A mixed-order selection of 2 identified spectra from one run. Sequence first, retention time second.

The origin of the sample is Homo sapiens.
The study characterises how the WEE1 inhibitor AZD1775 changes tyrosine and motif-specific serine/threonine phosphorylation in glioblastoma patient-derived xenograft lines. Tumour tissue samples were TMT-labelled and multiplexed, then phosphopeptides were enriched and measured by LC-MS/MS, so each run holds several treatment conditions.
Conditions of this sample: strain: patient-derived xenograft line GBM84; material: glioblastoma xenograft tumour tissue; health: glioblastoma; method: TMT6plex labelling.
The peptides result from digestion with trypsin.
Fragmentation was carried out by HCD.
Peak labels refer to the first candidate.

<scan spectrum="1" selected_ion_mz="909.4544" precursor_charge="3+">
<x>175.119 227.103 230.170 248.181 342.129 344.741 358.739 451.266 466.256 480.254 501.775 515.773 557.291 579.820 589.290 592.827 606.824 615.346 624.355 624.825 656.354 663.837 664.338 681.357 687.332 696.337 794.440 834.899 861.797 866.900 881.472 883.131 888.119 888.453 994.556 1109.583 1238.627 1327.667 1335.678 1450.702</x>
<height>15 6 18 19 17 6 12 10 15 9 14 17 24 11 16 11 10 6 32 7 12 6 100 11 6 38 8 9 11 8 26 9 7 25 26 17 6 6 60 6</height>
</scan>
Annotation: y1 = 175.119; y3 = 451.266; y5 = 681.357; y6 = 794.440; y7 = 881.472; y8 = 994.556; y9 = 1109.583; y10 = 1238.627; y11 = 1335.678; y12 = 1450.702; b2^2 = 358.739; b3^2 = 480.254; b4^2 = 515.773; b5^2 = 589.290; b7^2 = 696.337; b10^2 = 866.900; b7-64 = 1327.667; b7-18^2 = 687.332; precursor-64^3 = 888.119; internal PE = 227.103; internal DPE = 342.129; cleaved tag = 230.170
Best match: [TMT6plex]-K[TMT6plex]EY[Phospho]AM[Oxidation]VDPEDISITELYR - firm
RT: 83.9 min

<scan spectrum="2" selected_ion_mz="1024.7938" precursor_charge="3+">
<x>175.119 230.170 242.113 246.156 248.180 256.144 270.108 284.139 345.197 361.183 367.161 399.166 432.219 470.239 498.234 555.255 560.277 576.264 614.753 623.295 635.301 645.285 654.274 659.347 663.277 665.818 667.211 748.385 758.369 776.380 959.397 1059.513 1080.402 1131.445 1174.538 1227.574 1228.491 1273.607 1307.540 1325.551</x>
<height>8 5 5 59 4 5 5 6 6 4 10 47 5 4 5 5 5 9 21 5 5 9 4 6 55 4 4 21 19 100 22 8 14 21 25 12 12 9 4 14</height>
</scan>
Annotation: y1 = 175.119; y2 = 246.156; y3 = 361.183; y4 = 432.219; y5 = 560.277; y6 = 659.347; y8 = 959.397; y10 = 1131.445; y11 = 1228.491; y11^2 = 614.753; y12 = 1325.551; y12^2 = 663.277; b1 = 345.197; b3 = 576.264; b5 = 776.380; b7 = 1059.513; b8 = 1174.538; b9 = 1273.607; y12-18 = 1307.540; y12-18^2 = 654.274; b4-18 = 645.285; b5-18 = 758.369; a5 = 748.385; internal PW-28 = 256.144; internal PGD = 270.108; internal PW = 284.139; internal PPGD = 367.161; internal PWD = 399.166; internal PWDV = 498.234; internal PWDVG = 555.255; internal PPGDGY[Phospho] = 667.211; cleaved tag = 230.170
Best match: [TMT6plex]-DAC[Carbamidomethyl]SLPWDVGSTGTAPPGDGY[Phospho]VQADAR - firm
RT: 80.3 min